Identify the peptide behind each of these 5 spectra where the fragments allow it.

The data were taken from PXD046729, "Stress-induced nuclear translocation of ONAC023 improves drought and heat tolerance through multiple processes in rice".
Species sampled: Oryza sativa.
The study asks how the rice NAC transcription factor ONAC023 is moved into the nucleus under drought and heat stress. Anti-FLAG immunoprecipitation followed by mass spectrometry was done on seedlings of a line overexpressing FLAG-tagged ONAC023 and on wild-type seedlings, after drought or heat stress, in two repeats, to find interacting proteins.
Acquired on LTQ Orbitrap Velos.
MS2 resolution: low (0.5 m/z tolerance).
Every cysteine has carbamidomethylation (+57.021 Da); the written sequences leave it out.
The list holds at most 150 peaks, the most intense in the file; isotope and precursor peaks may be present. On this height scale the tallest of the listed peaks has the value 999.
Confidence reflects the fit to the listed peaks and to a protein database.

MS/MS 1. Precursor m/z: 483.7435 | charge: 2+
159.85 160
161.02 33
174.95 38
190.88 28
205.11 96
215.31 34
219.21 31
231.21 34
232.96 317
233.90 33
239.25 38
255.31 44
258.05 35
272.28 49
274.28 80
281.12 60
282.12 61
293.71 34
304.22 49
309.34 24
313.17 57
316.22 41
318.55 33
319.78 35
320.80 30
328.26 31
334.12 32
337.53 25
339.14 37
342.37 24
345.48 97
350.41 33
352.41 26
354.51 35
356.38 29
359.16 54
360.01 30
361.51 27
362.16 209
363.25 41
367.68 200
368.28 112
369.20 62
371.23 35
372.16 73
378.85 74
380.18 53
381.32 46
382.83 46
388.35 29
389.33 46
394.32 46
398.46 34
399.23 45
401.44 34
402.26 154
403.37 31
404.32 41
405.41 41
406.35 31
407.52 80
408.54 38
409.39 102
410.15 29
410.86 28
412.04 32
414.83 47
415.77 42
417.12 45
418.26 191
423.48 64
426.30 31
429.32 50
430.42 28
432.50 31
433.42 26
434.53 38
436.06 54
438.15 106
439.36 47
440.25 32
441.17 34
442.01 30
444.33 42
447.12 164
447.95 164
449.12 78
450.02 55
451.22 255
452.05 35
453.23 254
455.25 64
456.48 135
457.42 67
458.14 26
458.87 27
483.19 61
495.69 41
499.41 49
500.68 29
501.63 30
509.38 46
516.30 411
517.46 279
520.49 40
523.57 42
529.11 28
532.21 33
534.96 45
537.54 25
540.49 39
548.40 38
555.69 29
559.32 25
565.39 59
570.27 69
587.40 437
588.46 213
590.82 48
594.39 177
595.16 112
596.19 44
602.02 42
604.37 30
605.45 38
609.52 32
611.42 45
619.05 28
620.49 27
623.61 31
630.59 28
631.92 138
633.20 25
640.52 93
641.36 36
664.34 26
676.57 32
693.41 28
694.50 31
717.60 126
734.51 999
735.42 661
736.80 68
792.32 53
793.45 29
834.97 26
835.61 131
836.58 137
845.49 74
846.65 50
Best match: MTFNQK(ac)R (probable)
Elemental formula: C41H67N13O12S
Error: -2.9 ppm
Bonds covered: 4 of 6
Observed mass: 965.472 Da
Order not fixed by the main ion series: N4-Q5, K6-R7
Annotation: 734.51 y5, 587.40 y4, 232.96 b2, 588.46 y4 13C, 362.16 b3-18, 367.68 y5^2+, 418.26 y6^2+, 594.39 a5, 835.61 y6, 345.48 y2, 205.11 a2, 363.25 b3-18 13C

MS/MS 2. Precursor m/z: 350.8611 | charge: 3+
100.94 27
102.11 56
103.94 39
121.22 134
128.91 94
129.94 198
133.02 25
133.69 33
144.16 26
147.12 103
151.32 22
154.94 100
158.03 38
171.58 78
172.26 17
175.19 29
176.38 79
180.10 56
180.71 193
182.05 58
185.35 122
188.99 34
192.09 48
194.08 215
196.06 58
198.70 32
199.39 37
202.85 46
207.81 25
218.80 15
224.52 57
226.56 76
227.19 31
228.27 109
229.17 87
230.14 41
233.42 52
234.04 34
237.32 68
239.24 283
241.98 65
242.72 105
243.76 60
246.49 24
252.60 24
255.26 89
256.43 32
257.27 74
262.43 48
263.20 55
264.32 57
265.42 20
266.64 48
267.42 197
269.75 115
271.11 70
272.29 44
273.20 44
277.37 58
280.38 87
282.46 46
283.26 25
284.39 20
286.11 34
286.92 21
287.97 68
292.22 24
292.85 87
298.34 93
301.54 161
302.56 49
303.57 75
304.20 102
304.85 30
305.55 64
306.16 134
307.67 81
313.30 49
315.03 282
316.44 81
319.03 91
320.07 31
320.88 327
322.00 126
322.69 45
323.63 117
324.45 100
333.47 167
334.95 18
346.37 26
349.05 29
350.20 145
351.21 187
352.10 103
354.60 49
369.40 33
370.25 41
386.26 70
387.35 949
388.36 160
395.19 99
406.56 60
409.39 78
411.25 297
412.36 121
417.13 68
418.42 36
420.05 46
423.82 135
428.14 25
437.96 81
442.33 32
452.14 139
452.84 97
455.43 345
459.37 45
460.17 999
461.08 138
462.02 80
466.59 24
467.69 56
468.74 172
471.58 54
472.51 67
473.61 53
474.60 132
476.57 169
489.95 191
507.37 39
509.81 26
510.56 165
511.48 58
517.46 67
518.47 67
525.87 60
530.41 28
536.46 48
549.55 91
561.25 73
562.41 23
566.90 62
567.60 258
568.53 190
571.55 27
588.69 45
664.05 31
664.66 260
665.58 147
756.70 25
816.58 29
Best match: KSK(ac)PYQEK picked at isotope +1 (probable)
Elemental formula: C47H76N12O15
Bonds covered: 1 of 7
Observed mass: 1049.561 Da (M+1 peak)
Order not fixed by the main ion series: K1-E7
Annotation: 387.35 b6^2+ or y3-17, 452.14 b7^2+ or y7-18^2+, 323.63 b5^2+ or y5-18^2+, 147.12 y1

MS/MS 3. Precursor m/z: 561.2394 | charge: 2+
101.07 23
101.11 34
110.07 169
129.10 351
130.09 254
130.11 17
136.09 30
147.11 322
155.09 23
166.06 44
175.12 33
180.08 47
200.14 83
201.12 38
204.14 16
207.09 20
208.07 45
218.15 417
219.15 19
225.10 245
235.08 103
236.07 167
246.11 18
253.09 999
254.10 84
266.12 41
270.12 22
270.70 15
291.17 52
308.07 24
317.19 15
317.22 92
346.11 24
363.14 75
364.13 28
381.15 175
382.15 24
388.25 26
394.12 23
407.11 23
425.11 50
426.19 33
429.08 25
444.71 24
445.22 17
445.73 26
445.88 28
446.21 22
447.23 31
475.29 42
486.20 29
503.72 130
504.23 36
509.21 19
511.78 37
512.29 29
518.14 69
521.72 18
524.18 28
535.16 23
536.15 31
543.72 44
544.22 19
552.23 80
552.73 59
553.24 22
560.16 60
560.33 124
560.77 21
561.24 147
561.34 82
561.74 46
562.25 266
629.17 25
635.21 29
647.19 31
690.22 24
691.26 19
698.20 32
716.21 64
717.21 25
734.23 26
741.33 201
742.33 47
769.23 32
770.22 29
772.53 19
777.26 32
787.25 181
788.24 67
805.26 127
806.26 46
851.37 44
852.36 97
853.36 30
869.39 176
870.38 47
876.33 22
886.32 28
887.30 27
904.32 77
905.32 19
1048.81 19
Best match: unknown
Observed mass: 1120.464 Da

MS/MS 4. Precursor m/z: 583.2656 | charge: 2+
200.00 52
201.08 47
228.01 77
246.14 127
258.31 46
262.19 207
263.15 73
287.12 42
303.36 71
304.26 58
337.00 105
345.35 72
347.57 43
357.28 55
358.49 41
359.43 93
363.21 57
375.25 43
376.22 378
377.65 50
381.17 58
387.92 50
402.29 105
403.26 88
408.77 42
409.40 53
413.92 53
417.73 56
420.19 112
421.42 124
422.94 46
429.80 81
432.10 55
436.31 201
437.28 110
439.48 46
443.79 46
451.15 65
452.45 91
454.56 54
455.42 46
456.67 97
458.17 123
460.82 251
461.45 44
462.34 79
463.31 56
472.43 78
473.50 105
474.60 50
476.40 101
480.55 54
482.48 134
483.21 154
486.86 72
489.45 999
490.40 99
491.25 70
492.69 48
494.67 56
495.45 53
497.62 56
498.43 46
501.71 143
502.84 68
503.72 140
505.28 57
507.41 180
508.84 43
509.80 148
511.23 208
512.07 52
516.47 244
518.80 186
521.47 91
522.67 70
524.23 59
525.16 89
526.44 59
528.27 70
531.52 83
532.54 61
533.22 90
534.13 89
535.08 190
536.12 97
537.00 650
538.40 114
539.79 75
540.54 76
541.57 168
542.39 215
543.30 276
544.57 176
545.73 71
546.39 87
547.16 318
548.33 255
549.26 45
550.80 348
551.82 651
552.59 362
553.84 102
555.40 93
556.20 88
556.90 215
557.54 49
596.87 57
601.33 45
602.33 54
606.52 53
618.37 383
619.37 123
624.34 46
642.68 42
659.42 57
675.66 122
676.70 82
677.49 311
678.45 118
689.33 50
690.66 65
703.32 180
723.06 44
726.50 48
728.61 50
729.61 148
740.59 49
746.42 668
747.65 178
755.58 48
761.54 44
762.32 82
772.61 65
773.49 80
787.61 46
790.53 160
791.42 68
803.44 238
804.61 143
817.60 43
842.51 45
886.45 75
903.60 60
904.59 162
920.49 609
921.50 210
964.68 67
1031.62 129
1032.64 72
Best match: LMMLEGDEGK(ac) picked at isotope +1 (secure)
Elemental formula: C48H81N11O18S2
Bonds covered: 6 of 9
Observed mass: 1164.517 Da (M+1 peak)
Order not fixed by the main ion series: L1-M2, G6-D7, G9-K10
Annotation: 489.45 b4, 920.49 y8, 618.37 b5, 376.22 b3, 547.16 y5, 460.82 y8^2+, 921.50 y8 13C, 246.14 y2, 619.37 b5 13C, 357.28 y3-18, 375.25 y3

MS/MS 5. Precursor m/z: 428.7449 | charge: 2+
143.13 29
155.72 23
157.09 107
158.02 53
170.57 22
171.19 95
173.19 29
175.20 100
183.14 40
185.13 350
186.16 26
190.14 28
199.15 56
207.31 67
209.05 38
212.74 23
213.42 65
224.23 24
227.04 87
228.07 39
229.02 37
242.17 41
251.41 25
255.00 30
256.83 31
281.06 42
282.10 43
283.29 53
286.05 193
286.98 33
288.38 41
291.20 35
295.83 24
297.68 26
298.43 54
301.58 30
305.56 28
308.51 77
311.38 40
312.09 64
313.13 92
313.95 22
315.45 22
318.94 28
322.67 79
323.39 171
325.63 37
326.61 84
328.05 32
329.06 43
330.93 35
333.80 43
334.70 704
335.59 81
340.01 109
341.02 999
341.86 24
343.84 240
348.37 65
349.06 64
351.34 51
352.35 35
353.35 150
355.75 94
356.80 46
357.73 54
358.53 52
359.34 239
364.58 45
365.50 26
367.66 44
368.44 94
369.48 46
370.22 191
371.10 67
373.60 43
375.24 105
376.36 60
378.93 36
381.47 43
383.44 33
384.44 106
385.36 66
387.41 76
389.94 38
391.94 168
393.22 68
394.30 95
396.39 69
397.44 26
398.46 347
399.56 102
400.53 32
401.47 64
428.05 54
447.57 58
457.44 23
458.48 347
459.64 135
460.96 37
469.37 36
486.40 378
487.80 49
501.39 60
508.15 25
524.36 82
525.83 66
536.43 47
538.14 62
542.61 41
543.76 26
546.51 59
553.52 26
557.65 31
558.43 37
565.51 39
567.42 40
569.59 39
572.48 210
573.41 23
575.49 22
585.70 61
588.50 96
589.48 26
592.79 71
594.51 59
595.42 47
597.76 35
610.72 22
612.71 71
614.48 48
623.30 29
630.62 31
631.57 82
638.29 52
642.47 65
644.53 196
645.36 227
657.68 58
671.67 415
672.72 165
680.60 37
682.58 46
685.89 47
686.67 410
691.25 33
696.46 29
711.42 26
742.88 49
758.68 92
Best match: K(ac)DIVSPR (favoured); or (ac)-KDIVSPR (outside chance)
Observed mass: 855.475 Da
Annotation, assuming the first: 686.67 y6, 458.48 y4, 343.84 y6^2+, 359.34 y3, 459.64 y4 13C, 175.20 y1, 682.58 b6